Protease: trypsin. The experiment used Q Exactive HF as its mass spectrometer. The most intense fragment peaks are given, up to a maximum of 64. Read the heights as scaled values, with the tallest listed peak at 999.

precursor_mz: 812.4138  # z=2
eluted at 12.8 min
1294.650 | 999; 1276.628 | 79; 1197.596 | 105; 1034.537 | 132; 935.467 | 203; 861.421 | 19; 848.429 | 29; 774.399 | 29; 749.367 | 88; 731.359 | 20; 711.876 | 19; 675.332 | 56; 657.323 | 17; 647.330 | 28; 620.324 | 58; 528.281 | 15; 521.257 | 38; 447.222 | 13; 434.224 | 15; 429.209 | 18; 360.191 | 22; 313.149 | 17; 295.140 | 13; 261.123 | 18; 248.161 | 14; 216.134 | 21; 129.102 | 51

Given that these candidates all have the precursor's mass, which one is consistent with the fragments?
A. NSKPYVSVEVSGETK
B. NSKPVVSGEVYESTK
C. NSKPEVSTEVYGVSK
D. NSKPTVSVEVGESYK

A
Matched b and y ion counts: 11 for A, 4 for B, 3 for C and 4 for D.

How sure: near certain
Matched peaks: 1294.65 is y_12, 935.47 is y_9, 1034.54 is y_10, 1197.60 is y_11, 749.37 is y_7, 620.32 is y_6, 675.33 is int. PYVSVE, 129.10 is y_1-H2O, 521.26 is y_5, 848.43 is y_8, 360.19 is int. PYV, 216.13 is int. SK, 731.36 is y_7-H2O, 711.88 is y_13²⁺, 261.12 is int. PY, 313.15 is b_3-NH3, 434.22 is y_4, 248.16 is y_2, 447.22 is int. PYVS